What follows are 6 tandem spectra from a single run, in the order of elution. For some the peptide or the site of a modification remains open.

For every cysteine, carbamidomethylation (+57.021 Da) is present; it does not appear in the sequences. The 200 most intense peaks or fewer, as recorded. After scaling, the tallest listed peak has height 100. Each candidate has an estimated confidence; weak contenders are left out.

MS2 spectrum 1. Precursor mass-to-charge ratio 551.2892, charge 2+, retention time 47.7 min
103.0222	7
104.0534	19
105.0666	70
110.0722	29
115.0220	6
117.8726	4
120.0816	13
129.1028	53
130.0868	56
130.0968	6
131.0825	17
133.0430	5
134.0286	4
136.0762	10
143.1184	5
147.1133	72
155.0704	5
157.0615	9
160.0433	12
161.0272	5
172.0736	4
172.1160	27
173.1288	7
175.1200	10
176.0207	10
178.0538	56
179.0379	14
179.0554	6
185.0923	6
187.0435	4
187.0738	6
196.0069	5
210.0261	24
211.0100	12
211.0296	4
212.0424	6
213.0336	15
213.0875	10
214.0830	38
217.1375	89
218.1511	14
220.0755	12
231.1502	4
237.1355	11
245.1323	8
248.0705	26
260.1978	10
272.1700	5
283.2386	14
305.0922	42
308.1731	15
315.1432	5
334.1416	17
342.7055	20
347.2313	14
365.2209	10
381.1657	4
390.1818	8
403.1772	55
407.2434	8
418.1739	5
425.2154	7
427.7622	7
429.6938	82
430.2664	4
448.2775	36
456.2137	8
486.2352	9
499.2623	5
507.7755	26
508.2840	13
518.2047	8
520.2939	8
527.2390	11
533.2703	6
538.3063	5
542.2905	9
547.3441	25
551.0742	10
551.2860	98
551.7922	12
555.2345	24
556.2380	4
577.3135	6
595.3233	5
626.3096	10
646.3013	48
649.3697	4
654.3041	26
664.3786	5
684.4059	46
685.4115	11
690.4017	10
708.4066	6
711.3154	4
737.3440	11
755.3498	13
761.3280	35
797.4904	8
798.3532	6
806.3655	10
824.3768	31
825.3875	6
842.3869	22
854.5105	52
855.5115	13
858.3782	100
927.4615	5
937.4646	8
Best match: SCGLHVTSIK [99%]
What each peak is:
147.1133,y1+
130.0868,y1-NH3+
129.1028,y1-H2O+
854.5105,y8+
684.4059,y6+
305.0922,b3+
448.2775,y4+
824.3768,b8-H2O+
110.0722,Imm-H
507.7755,y9++
248.0705,b2+
654.3041,b6+
547.3441,y5+
555.2345,b5+
842.3869,b8+
342.7055,y6++
308.1731,int. GLH
347.2313,y3+
855.5115,y8+ isotope
755.3498,b7+
220.0755,a2+
737.3440,b7-H2O+
685.4115,y6+ isotope
527.2390,a5+
626.3096,a6+
260.1978,y2+
542.2905,p-H2O++
407.2434,int. GLHV
937.4646,b9-H2O+
390.1818,a4+
797.4904,y7+
427.7622,y8++
425.2154,int. HVTS
825.3875,b8-H2O+ isotope
499.2623,y9-NH3++
418.1739,b4+
133.0430,Imm-C(cam)
556.2380,b5+ isotope
430.2664,y4-H2O+

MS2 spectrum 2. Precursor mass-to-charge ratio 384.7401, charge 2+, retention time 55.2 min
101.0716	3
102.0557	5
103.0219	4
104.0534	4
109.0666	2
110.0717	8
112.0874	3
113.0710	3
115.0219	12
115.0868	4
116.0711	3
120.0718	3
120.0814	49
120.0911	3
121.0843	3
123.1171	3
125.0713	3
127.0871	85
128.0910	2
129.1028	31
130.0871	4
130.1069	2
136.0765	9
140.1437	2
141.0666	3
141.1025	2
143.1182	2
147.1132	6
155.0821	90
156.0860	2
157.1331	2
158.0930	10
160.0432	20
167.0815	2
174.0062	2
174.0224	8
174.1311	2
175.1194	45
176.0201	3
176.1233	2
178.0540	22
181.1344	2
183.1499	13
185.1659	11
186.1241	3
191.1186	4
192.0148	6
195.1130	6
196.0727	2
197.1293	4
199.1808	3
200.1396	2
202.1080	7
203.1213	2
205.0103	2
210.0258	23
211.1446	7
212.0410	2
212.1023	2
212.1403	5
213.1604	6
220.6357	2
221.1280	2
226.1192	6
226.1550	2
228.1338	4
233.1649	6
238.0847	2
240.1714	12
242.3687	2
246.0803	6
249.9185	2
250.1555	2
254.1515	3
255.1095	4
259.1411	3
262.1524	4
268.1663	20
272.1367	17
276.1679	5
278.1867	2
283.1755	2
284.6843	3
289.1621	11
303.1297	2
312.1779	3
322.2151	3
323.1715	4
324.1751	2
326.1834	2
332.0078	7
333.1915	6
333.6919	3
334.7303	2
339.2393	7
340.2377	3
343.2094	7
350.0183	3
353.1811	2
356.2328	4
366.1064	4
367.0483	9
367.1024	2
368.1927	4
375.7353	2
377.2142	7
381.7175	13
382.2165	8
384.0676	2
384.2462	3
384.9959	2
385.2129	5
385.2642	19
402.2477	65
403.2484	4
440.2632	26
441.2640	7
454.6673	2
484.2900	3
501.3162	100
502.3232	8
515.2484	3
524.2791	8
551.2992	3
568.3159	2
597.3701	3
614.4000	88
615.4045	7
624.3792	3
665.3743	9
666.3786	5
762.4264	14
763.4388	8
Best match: GPLVINR [50%]; alternatively GPLVLNR [50%]
These differ only by I and L, which have the same mass.
What each peak is (first sequence):
501.3162,y4+
155.0821,b2+
614.4000,y5+
127.0871,a2+
402.2477,y3+
175.1194,y1+
268.1663,b3+
272.1367,y2-NH3+
183.1499,int. PL-CO
240.1714,a3+
289.1621,y2+
185.1659,int. LV-CO
158.0930,y1-NH3+
502.3232,y4+ isotope
615.4045,y5+ isotope
211.1446,int. PL
213.1604,int. LV
356.2328,y6++
228.1338,int. IN
403.2484,y3+ isotope
484.2900,y4-NH3+
597.3701,y5-NH3+
112.0874,Imm-R-NH3
128.0910,a2+ isotope
375.7353,p-H2O++
156.0860,b2+ isotope
176.1233,y1+ isotope
250.1555,b3-H2O+
200.1396,int. IN-CO

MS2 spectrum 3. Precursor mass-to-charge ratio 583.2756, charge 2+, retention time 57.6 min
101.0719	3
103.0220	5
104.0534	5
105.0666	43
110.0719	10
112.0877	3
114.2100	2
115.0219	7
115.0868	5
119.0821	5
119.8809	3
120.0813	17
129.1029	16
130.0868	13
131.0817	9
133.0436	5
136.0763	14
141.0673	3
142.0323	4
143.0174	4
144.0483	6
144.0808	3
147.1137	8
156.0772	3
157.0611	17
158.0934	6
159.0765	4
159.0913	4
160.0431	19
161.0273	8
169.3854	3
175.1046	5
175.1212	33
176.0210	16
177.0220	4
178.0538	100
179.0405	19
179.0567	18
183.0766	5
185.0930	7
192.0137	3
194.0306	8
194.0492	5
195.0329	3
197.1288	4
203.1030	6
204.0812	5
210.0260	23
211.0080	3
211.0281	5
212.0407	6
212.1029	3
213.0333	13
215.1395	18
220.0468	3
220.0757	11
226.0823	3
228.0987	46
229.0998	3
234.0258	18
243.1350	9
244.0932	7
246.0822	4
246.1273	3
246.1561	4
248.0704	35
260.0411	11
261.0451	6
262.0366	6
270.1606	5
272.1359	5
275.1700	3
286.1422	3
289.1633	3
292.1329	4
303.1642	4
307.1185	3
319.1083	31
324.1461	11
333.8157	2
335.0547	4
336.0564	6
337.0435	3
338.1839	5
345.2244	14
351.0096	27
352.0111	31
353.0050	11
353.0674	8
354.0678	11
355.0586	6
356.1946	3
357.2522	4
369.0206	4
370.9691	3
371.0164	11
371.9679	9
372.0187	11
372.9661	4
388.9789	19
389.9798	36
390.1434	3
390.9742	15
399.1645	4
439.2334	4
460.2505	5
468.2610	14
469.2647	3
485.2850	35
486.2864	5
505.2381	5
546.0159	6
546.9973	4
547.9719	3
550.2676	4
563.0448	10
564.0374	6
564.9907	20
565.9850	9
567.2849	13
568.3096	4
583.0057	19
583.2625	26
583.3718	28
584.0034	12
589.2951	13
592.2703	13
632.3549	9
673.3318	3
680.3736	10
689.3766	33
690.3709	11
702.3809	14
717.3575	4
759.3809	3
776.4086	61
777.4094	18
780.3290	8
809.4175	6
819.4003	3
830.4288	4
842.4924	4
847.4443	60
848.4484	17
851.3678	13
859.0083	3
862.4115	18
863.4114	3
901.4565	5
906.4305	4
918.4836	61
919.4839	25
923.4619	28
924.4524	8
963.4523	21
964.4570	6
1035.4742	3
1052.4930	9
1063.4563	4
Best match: TTTCLEDGIR [90%]
What each peak is:
175.1212,y1+
963.4523,y8+
862.4115,y7+
345.2244,y3+
702.3809,y6+
589.2951,y5+
185.0930,b2-H2O+
158.0934,y1-NH3+
964.4570,y8+ isotope
203.1030,b2+
133.0436,Imm-C(cam)
175.1046,a2+
460.2505,y4+
286.1422,b3-H2O+
863.4114,y7+ isotope
112.0877,Imm-R-NH3

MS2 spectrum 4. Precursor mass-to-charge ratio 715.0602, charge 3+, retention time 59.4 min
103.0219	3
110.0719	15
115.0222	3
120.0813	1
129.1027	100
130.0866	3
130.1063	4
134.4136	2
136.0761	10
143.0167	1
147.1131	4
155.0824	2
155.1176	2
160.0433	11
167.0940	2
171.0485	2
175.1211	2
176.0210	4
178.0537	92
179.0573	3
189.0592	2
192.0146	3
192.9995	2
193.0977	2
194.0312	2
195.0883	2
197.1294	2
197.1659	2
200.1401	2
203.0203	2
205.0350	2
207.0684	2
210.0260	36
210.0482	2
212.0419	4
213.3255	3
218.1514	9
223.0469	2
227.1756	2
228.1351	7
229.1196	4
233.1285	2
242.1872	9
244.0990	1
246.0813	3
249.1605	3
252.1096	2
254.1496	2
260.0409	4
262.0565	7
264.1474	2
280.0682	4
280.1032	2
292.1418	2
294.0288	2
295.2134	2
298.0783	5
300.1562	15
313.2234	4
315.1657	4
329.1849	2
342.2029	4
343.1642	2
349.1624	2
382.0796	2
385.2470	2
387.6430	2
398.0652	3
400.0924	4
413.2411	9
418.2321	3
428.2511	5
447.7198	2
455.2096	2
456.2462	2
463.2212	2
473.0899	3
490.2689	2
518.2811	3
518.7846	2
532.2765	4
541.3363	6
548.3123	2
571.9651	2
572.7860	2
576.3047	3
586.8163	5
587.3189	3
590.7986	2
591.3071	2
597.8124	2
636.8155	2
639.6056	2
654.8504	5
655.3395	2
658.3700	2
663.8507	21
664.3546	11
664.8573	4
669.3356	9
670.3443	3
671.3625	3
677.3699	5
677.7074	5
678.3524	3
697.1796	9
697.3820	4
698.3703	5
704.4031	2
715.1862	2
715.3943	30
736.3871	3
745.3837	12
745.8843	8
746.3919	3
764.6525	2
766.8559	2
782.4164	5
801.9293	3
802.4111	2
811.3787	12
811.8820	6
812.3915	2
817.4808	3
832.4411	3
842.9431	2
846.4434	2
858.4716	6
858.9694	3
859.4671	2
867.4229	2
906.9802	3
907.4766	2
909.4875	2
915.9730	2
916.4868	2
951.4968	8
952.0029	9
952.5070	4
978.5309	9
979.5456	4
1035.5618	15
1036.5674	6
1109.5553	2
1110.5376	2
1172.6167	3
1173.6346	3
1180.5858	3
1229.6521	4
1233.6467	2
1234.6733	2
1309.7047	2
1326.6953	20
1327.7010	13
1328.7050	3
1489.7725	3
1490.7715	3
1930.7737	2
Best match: IKADIIYPGHGPVIHNAEAK [99%]
What each peak is:
129.1027,y1-H2O+
663.8507,y13++
1326.6953,y13+
110.0719,Imm-H
300.1562,int. ADI
1035.5618,y10+
1327.7010,y13+ isotope
745.3837,y14++
664.3546,y13++ isotope
136.0761,Imm-Y
669.3356,y6+
218.1514,y2+
978.5309,y9+
242.1872,b2+
413.2411,int. ADII
952.0029,y18++ isotope
951.4968,y18++
745.8843,y14++ isotope
1036.5674,y10+ isotope
858.4716,y16++
541.3363,b5+
654.8504,y13-H2O++
782.4164,y7+
677.3699,y19+++
586.8163,y11++
428.2511,b4+
677.7074,y19+++ isotope
532.2765,y5+
313.2234,b3+
147.1131,y1+
315.1657,int. KAD
1229.6521,y12+
952.5070,y18++ 2nd isotope
664.8573,y13++ 2nd isotope
342.2029,int. DII
130.1063,y1-H2O+ isotope
418.2321,y4+
1489.7725,y14+
518.2811,y10++
801.9293,y15++
1172.6167,y11+
1490.7715,y14+ isotope
670.3443,y6+ isotope
858.9694,y16++ isotope
130.0866,y1-NH3+
817.4808,b7+
587.3189,y11++ isotope
1328.7050,y13+ 2nd isotope
746.3919,y14++ 2nd isotope
906.9802,y17-H2O++
736.3871,y14-H2O++
329.1849,y3-H2O+
252.1096,int. GHG
349.1624,int. PGHG
907.4766,y17-H2O++ isotope
859.4671,y16++ 2nd isotope
915.9730,y17++
655.3395,y13-NH3++
254.1496,int. GPV
292.1418,int. PGH
295.2134,b3-H2O+
518.7846,y10++ isotope
200.1401,y2-H2O+

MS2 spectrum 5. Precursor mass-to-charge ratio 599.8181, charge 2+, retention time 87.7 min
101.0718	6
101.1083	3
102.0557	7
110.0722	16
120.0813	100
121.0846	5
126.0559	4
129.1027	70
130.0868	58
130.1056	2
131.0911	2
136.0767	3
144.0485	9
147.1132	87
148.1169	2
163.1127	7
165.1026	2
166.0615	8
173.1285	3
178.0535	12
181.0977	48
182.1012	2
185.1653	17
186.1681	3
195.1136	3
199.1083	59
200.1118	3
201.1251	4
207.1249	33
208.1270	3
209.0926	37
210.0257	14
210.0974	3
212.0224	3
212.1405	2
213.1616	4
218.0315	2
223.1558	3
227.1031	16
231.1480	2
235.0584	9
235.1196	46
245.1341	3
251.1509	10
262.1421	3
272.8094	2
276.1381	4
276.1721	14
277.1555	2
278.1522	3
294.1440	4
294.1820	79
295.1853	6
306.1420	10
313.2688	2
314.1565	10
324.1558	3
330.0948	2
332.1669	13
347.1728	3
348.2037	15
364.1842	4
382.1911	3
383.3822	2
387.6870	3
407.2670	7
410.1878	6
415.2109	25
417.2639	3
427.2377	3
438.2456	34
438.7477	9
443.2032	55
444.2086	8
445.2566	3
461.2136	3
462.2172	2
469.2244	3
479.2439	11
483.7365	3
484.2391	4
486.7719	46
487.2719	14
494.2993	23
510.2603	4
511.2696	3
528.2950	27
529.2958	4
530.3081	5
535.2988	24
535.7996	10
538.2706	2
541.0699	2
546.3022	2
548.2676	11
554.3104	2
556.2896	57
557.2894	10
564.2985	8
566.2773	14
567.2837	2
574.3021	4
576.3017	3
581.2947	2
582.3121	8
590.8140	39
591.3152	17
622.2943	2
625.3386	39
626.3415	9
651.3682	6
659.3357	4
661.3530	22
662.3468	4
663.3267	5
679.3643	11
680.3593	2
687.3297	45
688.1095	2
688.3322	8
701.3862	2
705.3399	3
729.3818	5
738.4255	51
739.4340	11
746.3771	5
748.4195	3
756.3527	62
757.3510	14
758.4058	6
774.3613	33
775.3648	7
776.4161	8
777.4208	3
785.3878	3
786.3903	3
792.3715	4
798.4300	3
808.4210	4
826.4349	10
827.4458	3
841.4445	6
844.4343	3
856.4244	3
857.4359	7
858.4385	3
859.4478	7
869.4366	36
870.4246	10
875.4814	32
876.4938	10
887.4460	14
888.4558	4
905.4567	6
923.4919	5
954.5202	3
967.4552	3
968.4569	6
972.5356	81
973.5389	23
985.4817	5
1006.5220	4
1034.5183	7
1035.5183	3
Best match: EPPHLMSIFK [99%]
What each peak is:
120.0813,Imm-F
147.1132,y1+
972.5356,y8+
294.1820,y2+
129.1027,y1-H2O+
199.1083,a2+
130.0868,y1-NH3+
556.2896,b5-H2O+
443.2032,b4-H2O+
738.4255,y6+
235.1196,int. PH
486.7719,y8++
687.3297,b6-H2O+
590.8140,p-H2O++
625.3386,y5+
209.0926,b2-H2O+
438.2456,y7++
774.3613,b7-H2O+
207.1249,int. PH-CO
875.4814,y7+
535.2988,y9++
973.5389,y8+ isotope
494.2993,y4+
591.3152,p-H2O++ isotope
227.1031,b2+
110.0722,Imm-H
348.2037,int. PHL
566.2773,int. PHLMS
887.4460,b8-H2O+
276.1721,y2-H2O+
487.2719,y8++ isotope
332.1669,int. LMS
679.3643,int. PHLMSI
479.2439,int. PHLM
739.4340,y6+ isotope
306.1420,b3-H2O+
557.2894,b5-H2O+ isotope
535.7996,y9++ isotope
251.1509,int. HL
314.1565,int. LMS-H2O
438.7477,y7++ isotope
626.3415,y5+ isotope
444.2086,b4-H2O+ isotope
688.3322,b6-H2O+ isotope
407.2670,y3+
1034.5183,b9-H2O+
775.3648,b7-H2O+ isotope
102.0557,a1+
295.1853,y2+ isotope
905.4567,b8+
663.3267,int. PPHLMS
121.0846,Imm-F isotope
888.4558,b8-H2O+ isotope
574.3021,b5+
792.3715,b7+
201.1251,int. SI
1035.5183,b9-H2O+ isotope
324.1558,b3+
195.1136,int. PP
173.1285,int. SI-CO
576.3017,int. PPHLM
469.2244,int. HLMS
200.1118,a2+ isotope
223.1558,int. HL-CO
101.1083,Imm-K
461.2136,b4+
387.6870,b7-H2O++
445.2566,int. PPHL
208.1270,int. PH-CO isotope
954.5202,y8-H2O+
245.1341,int. LM
210.0974,b2-H2O+ isotope
705.3399,b6+
382.1911,int. HLM
148.1169,y1+ isotope
130.1056,y1-H2O+ isotope
277.1555,y2-NH3+
567.2837,int. PHLMS isotope
131.0911,y1-NH3+ isotope
546.3022,a5+

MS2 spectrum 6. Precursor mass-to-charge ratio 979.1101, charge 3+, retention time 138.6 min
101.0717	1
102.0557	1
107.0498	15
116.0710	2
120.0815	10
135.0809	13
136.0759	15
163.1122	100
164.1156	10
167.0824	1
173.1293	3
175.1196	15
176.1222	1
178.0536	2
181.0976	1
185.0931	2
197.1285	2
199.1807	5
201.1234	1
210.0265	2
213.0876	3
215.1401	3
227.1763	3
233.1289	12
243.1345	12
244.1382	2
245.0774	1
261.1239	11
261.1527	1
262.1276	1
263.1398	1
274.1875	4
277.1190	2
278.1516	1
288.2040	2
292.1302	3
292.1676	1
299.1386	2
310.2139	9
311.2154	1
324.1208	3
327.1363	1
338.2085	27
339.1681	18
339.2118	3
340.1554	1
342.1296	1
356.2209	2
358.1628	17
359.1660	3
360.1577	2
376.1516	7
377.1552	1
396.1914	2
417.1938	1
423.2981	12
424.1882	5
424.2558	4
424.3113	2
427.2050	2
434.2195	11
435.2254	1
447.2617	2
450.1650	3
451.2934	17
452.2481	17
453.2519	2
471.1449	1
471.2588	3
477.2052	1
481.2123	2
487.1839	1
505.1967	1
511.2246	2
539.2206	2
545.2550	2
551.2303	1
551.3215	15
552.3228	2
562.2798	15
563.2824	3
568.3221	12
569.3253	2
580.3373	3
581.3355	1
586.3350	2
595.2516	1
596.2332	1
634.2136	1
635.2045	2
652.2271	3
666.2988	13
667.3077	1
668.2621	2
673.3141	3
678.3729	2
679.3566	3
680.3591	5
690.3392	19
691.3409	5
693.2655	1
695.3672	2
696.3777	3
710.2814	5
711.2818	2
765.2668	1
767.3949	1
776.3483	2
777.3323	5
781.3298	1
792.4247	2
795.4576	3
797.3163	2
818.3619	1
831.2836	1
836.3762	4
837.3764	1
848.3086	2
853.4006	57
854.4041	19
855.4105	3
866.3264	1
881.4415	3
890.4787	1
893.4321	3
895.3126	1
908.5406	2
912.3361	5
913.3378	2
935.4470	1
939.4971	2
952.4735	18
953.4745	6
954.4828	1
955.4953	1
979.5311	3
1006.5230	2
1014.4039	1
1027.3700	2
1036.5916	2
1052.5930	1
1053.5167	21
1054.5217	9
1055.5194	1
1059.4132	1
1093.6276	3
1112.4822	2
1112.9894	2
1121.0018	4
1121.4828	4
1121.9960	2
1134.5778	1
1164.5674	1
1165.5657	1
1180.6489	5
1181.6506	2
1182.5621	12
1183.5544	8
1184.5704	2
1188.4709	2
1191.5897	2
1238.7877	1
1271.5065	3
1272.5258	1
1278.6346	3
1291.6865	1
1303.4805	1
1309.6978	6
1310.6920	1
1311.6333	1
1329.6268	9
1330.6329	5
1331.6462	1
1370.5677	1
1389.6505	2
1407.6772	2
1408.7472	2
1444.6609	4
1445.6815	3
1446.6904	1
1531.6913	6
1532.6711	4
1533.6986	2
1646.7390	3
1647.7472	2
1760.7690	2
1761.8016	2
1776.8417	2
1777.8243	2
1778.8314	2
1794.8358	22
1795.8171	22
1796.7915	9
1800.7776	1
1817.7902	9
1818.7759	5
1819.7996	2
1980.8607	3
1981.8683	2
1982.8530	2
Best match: [Gln->pyro-Glu]-QLIIEDPYYGNDSDFETVYQQCVR [99%]
What each peak is:
853.4006,y6+
338.2085,b3+
1053.5167,y8+
854.4041,y6+ isotope
690.3392,y5+
952.4735,y7+
358.1628,int. IED
451.2934,b4+
136.0759,Imm-Y
562.2798,y4+
175.1196,y1+
423.2981,a4+
1182.5621,y9+
434.2195,y3+
120.0815,Imm-F
1817.7902,y15+
1054.5217,y8+ isotope
310.2139,a3+
1329.6268,y10+
376.1516,int. DPY
953.4745,y7+ isotope
1531.6913,y12+
691.3409,y5+ isotope
1330.6329,y10+ isotope
424.1882,int. PYY
710.2814,int. PYYGND
836.3762,y6-NH3+
1444.6609,y11+
274.1875,y2+
673.3141,y5-NH3+
339.2118,b3+ isotope
580.3373,b5+
855.4105,y6+ 2nd isotope
450.1650,int. YGND
359.1660,int. IED isotope
563.2824,y4+ isotope
324.1208,int. EDP-H2O
1980.8607,y16+
1981.8683,y16+ isotope
1112.9894,y18-NH3++ isotope
1760.7690,y14+
356.2209,int. IIE
427.2050,y6++
197.1285,a2+
481.2123,int. PYYG
545.2550,y4-NH3+
695.3672,b6+
1112.4822,y18-NH3++
711.2818,int. PYYGND isotope
792.4247,b7+
954.4828,y7+ 2nd isotope
1331.6462,y10+ 2nd isotope
377.1552,int. DPY isotope
1055.5194,y8+ 2nd isotope
311.2154,a3+ isotope
1311.6333,y10-H2O+
342.1296,int. EDP
102.0557,Imm-E
417.1938,y3-NH3+
595.2516,int. PYYGN
505.1967,int. EDPY
1800.7776,y15-NH3+
935.4470,y7-NH3+
101.0717,Imm-Q
176.1222,y1+ isotope
435.2254,y3+ isotope
581.3355,b5+ isotope
837.3764,y6-NH3+ isotope

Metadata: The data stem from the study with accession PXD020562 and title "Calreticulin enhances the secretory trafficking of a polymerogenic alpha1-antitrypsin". Derived from Homo sapiens. Recorded for this sample: strain: Huh7.5; material: hepatoma cells; treatment: transfected with eYFP-ATZ; extract: GFP-Trap pull-down of eYFP-ATZ. The protein sample was treated with trypsin for digestion. Fragment ions were generated by HCD.